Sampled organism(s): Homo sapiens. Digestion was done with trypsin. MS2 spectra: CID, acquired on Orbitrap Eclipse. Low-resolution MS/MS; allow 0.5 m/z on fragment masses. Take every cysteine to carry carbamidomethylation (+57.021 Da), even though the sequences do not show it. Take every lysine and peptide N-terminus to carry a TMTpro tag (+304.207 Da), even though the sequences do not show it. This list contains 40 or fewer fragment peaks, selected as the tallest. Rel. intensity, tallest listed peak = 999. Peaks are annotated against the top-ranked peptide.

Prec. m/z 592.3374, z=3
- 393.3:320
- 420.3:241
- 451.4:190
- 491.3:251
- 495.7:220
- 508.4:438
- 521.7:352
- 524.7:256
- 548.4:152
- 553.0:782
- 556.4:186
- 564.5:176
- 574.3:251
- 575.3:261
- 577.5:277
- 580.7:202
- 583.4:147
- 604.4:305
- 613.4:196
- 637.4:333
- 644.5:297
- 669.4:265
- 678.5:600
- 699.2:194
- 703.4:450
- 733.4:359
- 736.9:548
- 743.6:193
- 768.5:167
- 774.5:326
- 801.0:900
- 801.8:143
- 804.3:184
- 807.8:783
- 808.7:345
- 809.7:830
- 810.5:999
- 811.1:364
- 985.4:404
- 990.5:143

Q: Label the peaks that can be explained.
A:
| m/z | ion |
|---|---|
| 393.3 | y6++ |
| 420.3 | b1 |
| 491.3 | b2 |
| 495.7 | b6++ |
| 521.7 | y8++ |
| 556.4 | y4-NH3 |
| 577.5 | y9-H2O++ |
| 604.4 | b3 |
| 669.4 | y5-NH3 or y11-H2O++ |
| 678.5 | y11++ |
| 733.4 | b4 |
| 768.5 | y6-NH3 |
| 801.0 | b11++ |
| 990.5 | b6 |

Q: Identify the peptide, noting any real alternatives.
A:
  DALEQEVIELRR (0.99)

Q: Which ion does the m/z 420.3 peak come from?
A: Assignment for m/z 420.3: b1, i.e. the first residue (D), charge 1+.

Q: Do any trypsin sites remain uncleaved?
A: The peptide has 1, after R11.

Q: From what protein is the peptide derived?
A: Progesterone-induced-blocking factor 1 (PIBF1, Q8WXW3), residues 272 to 283.